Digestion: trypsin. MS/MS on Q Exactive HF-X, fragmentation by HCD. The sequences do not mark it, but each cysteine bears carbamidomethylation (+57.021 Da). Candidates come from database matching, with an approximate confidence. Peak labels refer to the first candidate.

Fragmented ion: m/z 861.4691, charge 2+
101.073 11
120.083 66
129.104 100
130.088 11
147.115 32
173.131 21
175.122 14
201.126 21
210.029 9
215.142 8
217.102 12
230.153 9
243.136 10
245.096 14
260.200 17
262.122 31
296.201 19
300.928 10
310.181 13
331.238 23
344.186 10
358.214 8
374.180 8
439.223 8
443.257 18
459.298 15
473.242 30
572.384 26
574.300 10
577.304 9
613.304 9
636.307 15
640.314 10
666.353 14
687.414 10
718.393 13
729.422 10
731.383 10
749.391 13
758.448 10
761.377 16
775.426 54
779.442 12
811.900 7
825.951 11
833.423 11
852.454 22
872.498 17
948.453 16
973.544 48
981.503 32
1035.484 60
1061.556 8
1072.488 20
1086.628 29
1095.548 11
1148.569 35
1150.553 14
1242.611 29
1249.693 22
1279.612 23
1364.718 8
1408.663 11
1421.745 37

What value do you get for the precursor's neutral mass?
First m/z − 1.00728, then × 2: 1720.924 Da.

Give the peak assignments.
147.115 -> y1 | 260.200 -> y2 | 331.238 -> y3 | 459.298 -> y4 | 572.384 -> y5 | 687.414 -> y6 | 758.448 -> y7 | 872.498 -> y8 | 973.544 -> y9 | 1086.628 -> y10 | 1249.693 -> y11 | 1364.718 -> y12 | 1421.745 -> y13 | 775.426 -> y14²⁺ | 825.951 -> y15²⁺ | 358.214 -> b4 | 473.242 -> b5 | 636.307 -> b6 | 749.391 -> b7 | 1150.553 -> b11 | 129.104 -> y1-H2O | 130.088 -> y1-NH3 | 731.383 -> b7-H2O | 101.073 -> immonium Q

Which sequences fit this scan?
  ATKGDYLTNADIQALK 0.99